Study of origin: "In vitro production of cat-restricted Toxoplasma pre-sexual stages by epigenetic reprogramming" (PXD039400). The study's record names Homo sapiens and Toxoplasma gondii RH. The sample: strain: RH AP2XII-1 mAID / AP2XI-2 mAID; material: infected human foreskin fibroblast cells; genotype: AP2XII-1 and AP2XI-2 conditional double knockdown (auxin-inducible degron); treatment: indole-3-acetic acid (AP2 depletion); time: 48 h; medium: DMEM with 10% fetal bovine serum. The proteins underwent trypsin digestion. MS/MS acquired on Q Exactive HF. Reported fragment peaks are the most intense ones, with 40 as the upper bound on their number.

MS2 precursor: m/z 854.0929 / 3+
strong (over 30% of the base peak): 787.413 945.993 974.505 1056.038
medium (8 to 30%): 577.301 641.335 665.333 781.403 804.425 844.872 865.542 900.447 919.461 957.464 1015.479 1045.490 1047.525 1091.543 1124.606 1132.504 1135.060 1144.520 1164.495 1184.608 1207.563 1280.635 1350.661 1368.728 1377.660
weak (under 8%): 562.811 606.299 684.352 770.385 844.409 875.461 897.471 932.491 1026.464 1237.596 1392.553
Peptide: SGFSAYGPGGAQLAGDSGDGALRPVPR
Match confidence: very likely, 90%
Runners-up: n/a
Mods: none
Calculated monoisotopic mass: 2559.2466 Da
Mass error: +4.0 ppm
Matched intensity: 48%
Cleavages seen: 9 of 26
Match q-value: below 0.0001
Neutral mass: 2559.257 Da
Residues the ladder does not order: S1-F3, G9-L13, A14-D16, S17-D19, G20-R27
Annotation: 865.54 (y8), 1124.61 (y11), 562.81 (y11++), 684.35 (y14++), 897.47 (y19++), 945.99 (y20++), 974.51 (y21++), 1056.04 (y22++), 1091.54 (y23++), 1135.06 (y24++), 1350.66 (y14-NH3), 1047.53 (y22-NH3++), 1280.64 (parent++)